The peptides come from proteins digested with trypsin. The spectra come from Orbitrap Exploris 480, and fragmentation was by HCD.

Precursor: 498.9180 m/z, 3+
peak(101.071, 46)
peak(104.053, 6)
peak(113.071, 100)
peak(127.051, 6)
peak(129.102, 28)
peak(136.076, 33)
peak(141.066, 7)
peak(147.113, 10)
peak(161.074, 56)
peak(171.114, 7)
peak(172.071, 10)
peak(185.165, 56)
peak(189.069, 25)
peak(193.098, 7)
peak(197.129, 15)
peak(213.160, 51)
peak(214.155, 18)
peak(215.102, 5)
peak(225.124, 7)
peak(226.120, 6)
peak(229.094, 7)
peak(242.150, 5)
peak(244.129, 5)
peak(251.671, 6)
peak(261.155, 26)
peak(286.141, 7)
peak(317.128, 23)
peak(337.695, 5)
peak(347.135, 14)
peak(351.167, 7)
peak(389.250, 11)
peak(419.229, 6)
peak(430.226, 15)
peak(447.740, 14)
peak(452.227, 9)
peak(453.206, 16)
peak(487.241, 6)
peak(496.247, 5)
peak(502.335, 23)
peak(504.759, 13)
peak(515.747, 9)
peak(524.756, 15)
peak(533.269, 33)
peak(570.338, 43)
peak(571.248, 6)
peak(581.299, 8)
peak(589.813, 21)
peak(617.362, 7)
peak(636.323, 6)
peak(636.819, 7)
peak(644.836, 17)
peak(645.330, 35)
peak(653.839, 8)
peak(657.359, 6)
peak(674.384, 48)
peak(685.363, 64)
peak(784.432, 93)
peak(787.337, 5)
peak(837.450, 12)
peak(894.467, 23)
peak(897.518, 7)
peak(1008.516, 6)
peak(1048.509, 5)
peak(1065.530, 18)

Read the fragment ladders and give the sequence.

The precursor appears at m/z 498.9180 with charge 3+; its neutral mass is 1493.732 Da.

y ladder, read from the C-terminal end, beginning with water plus a proton (19.018):
y1 147.113: +128.095 = K
y2 261.155: +114.042 = N
y3 389.250: +128.095 = K
y4 502.335: +113.085 = L/I
y5 617.362: +115.027 = D
y6 674.384: +57.022 = G
y7 837.450: +163.066 = Y
y8 894.467: +57.017 = G
y9 1008.516: +114.049 = N
y10 1065.530: +57.014 = G
Difference between MH+ and the last y ion: 429.21 = a gap, left open

b-ion series, N-terminus onward, starting at 1.007 (a proton):
b2 189.069: +188.062 = a mass that would fit G + M, or S + T
b3 317.128: +128.059 = Q

Between the cleavages of b 317.128 and y 1065.530, by the precursor mass: 113.09 = L/I

That gives <188.062>QLGNGYGDLKNK; these steps do not settle the rest. L is written for L/I.

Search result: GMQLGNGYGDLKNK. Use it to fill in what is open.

GM weighs 188.062, for the gap of 188.062.
Total: 1493.730 Da calculated, 1493.732 Da from the precursor.

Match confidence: 99%
Peak labels:
101.07,Q immonium
104.05,M immonium
129.10,y_1-H2O
136.08,Y immonium
147.11,y_1
161.07,a_2
171.11,LG internal
172.07,GN internal
189.07,b_2
214.16,QL-CO internal
229.09,GNG internal
242.15,QL internal
244.13,y_2-NH3
251.67,y_4 2+
261.16,y_2
286.14,GDL internal
317.13,b_3
337.70,y_6 2+
389.25,y_3
419.23,y_7 2+
447.74,y_8 2+
496.25,y_9-NH3 2+
502.34,y_4
504.76,y_9 2+
524.76,y_10-NH3 2+
533.27,y_10 2+
581.30,y_11-NH3 2+
589.81,y_11 2+
617.36,y_5
644.84,y_12-H2O 2+
645.33,y_12-NH3 2+
653.84,y_12 2+
657.36,y_6-NH3
674.38,y_6
837.45,y_7
894.47,y_8
1008.52,y_9
1048.51,y_10-NH3
1065.53,y_10
Probably co-isolated: VLVDAPGVAR [z=2] - b_2 213.16, y_6 570.34, y_7 685.36, y_8 784.43, y_9 897.52